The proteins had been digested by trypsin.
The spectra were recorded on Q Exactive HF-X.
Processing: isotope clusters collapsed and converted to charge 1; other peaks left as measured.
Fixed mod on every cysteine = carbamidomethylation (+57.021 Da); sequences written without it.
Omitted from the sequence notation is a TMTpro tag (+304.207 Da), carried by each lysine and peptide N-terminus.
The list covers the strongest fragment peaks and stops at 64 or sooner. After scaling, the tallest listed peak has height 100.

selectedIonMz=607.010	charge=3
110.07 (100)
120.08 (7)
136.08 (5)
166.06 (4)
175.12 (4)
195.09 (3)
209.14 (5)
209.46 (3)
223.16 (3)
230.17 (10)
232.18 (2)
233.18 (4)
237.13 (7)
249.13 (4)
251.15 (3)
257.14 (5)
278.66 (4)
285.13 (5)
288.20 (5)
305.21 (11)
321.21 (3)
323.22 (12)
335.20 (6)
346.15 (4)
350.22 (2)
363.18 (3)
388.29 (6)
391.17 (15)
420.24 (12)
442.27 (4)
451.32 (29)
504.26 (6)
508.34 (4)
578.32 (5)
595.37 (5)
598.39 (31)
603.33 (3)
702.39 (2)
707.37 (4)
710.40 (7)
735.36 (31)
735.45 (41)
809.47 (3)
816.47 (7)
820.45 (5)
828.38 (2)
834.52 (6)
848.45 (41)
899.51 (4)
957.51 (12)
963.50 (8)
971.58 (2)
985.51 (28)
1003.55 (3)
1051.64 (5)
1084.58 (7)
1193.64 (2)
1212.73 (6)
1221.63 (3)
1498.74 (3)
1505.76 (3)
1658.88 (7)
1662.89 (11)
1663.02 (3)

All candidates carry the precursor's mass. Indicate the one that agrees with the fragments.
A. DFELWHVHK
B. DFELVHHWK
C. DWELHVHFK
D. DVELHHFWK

Option C, DWELHVHFK. How many b and y ions match? 2 for A, 2 for B, 11 for C and 2 for D.

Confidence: 0.99
Fragment ions: {"imm H": 110.07, "y3": 735.45, "b4": 848.45, "y2": 598.39, "b3": 735.36, "y1": 451.32, "b5": 985.51, "a5": 957.51, "b1": 420.24, "tag ion": 305.21, "b6": 1084.58, "HV internal": 237.13, "imm F": 120.08, "y4": 834.52, "HV-CO internal": 209.14, "HF internal": 285.13, "a4": 820.45, "a2": 578.32, "HF-CO internal": 257.14, "a3": 707.37, "b7": 1221.63, "LH internal": 251.15, "LH-CO internal": 223.16, "a7": 1193.64, "y5": 971.58, "LHV internal": 350.22}